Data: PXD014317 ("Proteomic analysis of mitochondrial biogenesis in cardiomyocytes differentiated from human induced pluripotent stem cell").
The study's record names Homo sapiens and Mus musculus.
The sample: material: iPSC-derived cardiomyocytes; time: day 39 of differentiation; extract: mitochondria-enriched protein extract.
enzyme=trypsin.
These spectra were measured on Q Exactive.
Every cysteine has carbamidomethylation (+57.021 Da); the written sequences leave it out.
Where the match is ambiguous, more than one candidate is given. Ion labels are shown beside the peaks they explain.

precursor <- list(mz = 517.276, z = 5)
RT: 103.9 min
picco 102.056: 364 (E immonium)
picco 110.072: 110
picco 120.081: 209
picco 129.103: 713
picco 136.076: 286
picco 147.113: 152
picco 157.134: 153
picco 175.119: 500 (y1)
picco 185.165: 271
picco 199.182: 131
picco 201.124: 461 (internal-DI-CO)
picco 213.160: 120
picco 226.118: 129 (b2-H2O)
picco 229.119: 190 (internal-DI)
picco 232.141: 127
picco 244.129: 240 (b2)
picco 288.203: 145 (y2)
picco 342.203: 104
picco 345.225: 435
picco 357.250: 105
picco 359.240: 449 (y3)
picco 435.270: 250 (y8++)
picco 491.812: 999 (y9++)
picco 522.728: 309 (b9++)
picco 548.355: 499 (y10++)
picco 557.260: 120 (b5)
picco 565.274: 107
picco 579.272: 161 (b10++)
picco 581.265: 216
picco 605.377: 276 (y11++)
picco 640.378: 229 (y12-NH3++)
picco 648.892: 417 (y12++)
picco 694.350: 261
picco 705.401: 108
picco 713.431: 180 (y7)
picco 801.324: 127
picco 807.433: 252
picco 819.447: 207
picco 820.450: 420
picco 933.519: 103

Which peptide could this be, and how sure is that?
{"KDPSEDKEDIESNLLRPTGVALR": 0.99}

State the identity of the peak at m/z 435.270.
Ion y8++ is the peak at m/z 435.270: the last 8 residues (RPTGVALR), charge 2+.

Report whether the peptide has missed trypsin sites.
The enzyme failed to cut after K1 and K7, giving a count of 2.

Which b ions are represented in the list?
b2, b5, b9 and b10.